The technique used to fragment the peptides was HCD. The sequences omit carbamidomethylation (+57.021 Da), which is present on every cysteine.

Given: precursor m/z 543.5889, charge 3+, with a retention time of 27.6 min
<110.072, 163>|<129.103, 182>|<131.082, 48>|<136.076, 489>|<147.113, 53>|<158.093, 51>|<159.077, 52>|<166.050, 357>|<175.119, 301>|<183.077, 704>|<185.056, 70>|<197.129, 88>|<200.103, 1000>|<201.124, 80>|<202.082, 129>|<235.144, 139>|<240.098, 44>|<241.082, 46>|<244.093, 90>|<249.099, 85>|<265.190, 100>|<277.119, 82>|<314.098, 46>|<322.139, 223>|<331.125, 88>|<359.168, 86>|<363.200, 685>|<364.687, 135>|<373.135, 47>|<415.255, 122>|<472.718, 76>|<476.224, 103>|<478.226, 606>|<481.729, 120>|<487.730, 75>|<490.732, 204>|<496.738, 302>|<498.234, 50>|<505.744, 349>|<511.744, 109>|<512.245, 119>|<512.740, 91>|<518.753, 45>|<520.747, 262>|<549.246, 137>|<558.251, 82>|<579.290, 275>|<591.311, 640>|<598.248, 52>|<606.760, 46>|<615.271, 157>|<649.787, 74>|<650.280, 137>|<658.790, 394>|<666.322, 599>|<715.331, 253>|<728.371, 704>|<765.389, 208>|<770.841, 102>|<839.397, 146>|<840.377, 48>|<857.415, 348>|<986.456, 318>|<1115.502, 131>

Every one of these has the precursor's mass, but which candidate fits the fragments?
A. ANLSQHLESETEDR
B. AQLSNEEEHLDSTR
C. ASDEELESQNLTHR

Choice B (AQLSNEEEHLDSTR). Matched b and y ions: 3 for A, 14 for B and 2 for C.

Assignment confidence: 99%
Fragment ions: 175.119 [y1], 363.200 [y3], 478.226 [y4], 591.311 [y5], 728.371 [y6], 364.687 [y6++], 857.415 [y7], 986.456 [y8], 1115.502 [y9], 558.251 [y9++], 615.271 [y10++], 658.790 [y11++], 715.331 [y12++], 200.103 [b2], 158.093 [y1-NH3], 839.397 [y7-H2O], 549.246 [y9-H2O++], 606.760 [y10-NH3++], 649.787 [y11-H2O++], 650.280 [y11-NH3++], 770.841 [y13-NH3++], 183.077 [b2-NH3], 201.124 [int LS], 202.082 [int SN], 244.093 [int NE], 331.125 [int SNE], 373.135 [int NEE], 110.072 [imm H]